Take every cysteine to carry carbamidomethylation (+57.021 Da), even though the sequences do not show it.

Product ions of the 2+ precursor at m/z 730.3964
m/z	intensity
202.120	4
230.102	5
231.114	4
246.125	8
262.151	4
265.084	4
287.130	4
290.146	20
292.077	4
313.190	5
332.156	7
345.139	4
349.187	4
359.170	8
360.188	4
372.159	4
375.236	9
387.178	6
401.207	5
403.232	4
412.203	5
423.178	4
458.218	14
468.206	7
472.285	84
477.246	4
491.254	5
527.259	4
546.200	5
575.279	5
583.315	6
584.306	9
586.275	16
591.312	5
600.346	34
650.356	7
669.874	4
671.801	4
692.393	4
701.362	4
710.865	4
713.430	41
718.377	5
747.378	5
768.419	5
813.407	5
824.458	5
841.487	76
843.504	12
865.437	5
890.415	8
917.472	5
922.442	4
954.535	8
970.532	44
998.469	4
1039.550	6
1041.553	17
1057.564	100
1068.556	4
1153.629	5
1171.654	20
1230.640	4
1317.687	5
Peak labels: 262.151 y2 | 375.236 y3 | 472.285 y4 | 600.346 y5 | 713.430 y6 | 841.487 y7 | 970.532 y8 | 1057.564 y9 | 290.146 b3 | 403.232 b4 | 583.315 y5-NH3 | 824.458 y7-NH3 | 1039.550 y9-H2O | 1153.629 y10-NH3 | 650.356 y11-H2O²⁺ | 345.139 int(SEQ)
Best hit: AAFLSEQLQPLSR
Assignment confidence: high
Competing matches: none found
Mods: none
Elemental formula: C65H106N18O20
Monoisotopic mass: 1458.7831 Da
Explained intensity: 60%
Bond coverage: 9 of 12
Source protein: Integrin alpha-3 (Itga3, Q62470)
Residues: 630-642
Organism: Mus musculus
Precursor neutral mass: 1458.778 Da
Residues whose order the peaks leave open: A1-F3, S12-R13

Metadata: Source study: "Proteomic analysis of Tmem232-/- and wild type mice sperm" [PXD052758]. Sample organism: Mus musculus. Recorded for this sample: material: sperm from caudal epididymis; time: 8 weeks old; multiplexed genotypes: Tmem232 knockout and wild type. Cleavage enzyme: trypsin. The instrument was timsTOF Pro. The software merged each recognised isotope cluster into one peak at charge 1.